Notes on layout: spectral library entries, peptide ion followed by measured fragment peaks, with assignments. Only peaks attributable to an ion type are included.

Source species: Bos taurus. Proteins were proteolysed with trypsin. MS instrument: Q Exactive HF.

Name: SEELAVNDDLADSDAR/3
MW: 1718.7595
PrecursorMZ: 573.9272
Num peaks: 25
175.119 64 y1
189.087 35 a2
217.082 48 b2
246.156 82 y2
300.155 4 int DLA
314.170 14 int ELA
345.104 17 int NDD
346.124 28 b3
361.183 8 y3
431.213 3 a4
441.197 4 b4-H2O
444.174 3 int VNDD
448.214 36 y4
459.208 11 b4
512.236 11 b5-H2O
530.245 25 b5
563.241 66 y5
611.306 10 b6-H2O
629.314 11 b6
634.278 100 y6
747.359 22 y7
862.393 10 y8
973.411 4 b9
977.419 4 y9
1091.459 11 y10
Estimated confidence: confident

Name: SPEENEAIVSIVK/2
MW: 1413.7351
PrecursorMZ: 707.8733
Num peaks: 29
129.102 96 y1-H2O
147.113 100 y1
157.097 90 a2
185.092 75 b2
246.181 40 y2
296.123 23 b3-H2O
314.134 37 b3
356.145 21 int PEE
359.264 13 y3
415.183 9 a4
443.176 14 b4
446.296 35 y4
470.188 6 int PEEN
545.366 30 y5
557.219 7 b5
599.230 5 int PEENE
655.848 7 y12-NH3 2+
658.449 19 y6
664.357 27 y12 2+
729.485 36 y7
740.269 10 b7-NH3
757.297 11 b7
858.528 18 y8
870.382 10 b8
972.571 30 y9
1038.473 8 b10-H2O
1101.611 30 y10
1212.637 2 y11-H2O
1230.656 20 y11
Estimated confidence: confident

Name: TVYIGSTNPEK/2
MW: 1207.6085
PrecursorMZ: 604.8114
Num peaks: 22
84.081 14 imm. K-NH3
86.097 34 imm. L/I
129.102 21 y1-H2O
136.076 60 imm. Y
147.113 11 y1
173.128 100 a2
201.123 49 b2
227.102 4 int PE
249.159 26 int YI-CO
276.155 2 y2
277.154 6 int YI
286.139 3 y5-NH3 2+
355.196 3 y3-H2O
364.186 17 b3
373.207 17 y3
487.251 3 y4
570.285 1 y5-H2O
675.328 5 y6
714.336 2 y7-H2O
732.350 42 y7
845.437 16 y8
1008.498 25 y9
Estimated confidence: confident